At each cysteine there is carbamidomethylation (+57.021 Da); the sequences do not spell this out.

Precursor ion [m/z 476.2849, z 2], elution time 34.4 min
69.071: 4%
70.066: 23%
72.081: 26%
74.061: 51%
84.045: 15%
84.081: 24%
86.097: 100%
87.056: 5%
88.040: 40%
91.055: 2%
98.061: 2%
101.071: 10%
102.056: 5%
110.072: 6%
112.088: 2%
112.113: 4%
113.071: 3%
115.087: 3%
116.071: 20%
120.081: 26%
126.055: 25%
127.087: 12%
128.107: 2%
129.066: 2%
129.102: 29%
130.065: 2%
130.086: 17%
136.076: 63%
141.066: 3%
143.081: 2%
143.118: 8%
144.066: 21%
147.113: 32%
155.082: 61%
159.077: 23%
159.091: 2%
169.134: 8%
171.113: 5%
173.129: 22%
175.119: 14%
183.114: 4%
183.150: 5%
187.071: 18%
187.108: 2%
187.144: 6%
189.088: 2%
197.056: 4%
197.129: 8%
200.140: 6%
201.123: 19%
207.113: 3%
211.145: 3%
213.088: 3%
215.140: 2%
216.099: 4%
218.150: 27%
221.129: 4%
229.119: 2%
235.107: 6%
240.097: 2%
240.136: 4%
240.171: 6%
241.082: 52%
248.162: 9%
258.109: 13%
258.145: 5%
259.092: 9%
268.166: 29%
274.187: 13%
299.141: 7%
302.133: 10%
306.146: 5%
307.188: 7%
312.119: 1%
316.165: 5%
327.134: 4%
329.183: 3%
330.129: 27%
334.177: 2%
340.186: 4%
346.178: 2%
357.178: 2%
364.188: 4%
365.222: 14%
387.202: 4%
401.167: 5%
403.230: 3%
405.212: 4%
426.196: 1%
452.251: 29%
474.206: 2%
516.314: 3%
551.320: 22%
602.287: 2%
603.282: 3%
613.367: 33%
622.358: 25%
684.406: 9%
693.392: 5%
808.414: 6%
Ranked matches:
- [Delta:H(2)C(2)]-AGLAPLEVR: likely
Measured neutral mass: 950.555 Da
Peak annotations:
  175.119 y(1)
  274.187 y(2)
  403.230 y(3)
  516.314 y(4)
  613.367 y(5)
  307.188 y(5)^2+
  684.406 y(6)
  98.061 b(1)
  155.082 b(2)
  268.166 b(3)
  127.087 a(2)
  240.171 a(3)
  340.186 int PLE
  70.066 imm P
  72.081 imm V
  84.045 imm E-18
  86.097 imm L/I
  102.056 imm E
  112.088 imm R-17

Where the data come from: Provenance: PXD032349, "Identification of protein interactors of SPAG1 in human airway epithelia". Origin (species): Homo sapiens. The digesting enzyme was trypsin. The spectra come from Q Exactive HF, and fragmentation was by HCD.